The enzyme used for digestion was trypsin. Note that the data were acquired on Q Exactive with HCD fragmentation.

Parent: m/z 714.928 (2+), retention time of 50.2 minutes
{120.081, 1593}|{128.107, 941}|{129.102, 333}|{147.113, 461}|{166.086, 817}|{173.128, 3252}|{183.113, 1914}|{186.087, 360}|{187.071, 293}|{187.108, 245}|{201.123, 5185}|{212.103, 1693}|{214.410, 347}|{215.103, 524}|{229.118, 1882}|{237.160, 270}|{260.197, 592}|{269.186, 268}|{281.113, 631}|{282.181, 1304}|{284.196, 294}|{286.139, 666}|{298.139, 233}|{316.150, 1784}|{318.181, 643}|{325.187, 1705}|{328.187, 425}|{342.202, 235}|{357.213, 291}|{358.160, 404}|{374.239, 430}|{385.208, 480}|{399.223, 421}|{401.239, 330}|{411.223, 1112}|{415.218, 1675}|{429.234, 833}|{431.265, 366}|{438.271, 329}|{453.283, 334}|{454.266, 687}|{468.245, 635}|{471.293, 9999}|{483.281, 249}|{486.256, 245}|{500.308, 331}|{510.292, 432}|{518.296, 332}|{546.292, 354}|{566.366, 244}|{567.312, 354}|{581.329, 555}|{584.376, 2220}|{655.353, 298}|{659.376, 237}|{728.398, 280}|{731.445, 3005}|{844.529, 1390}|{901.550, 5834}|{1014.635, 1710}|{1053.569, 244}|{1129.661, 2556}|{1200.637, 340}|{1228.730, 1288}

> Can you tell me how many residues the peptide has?
13 amino acid residues.

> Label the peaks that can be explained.
147.113,y(1)
260.197,y(2)
374.239,y(3)
471.293,y(4)
584.376,y(5)
731.445,y(6)
844.529,y(7)
901.550,y(8)
1014.635,y(9)
1129.661,y(10)
1228.730,y(11)
201.123,b(2)
415.218,b(4)
129.102,y(1)-H2O
357.213,y(3)-NH3
453.283,y(4)-H2O
454.266,y(4)-NH3
183.113,b(2)-H2O
282.181,b(3)-H2O
510.292,b(5)-H2O
567.312,b(6)-H2O
173.128,a(2)
187.108,int. VD-CO
212.103,int. PN
215.103,int. VD
229.118,int. DL
284.196,int. LGL
286.139,int. DLG
298.139,int. TVD-H2O
316.150,int. TVD
318.181,int. GLF
325.187,int. LPN
328.187,int. VDL
385.208,int. VDLG
399.223,int. DLGL
429.234,int. TVDL
431.265,int. LGLF
438.271,int. LPNL
120.081,imm. F

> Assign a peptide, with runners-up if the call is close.
- VTVDLGLFLPNLK [0.99]

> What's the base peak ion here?
The ion y(4) gives the peak at m/z 471.293; it corresponds to the last 4 residues (PNLK), charge 1+.

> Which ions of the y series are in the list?
y1, y2, y3, y4, y5, y6, y7, y8, y9, y10 and y11.

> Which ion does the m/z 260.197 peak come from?
The peak at m/z 260.197 comes from y(2), that is, the last 2 residues (LK), charge 1+.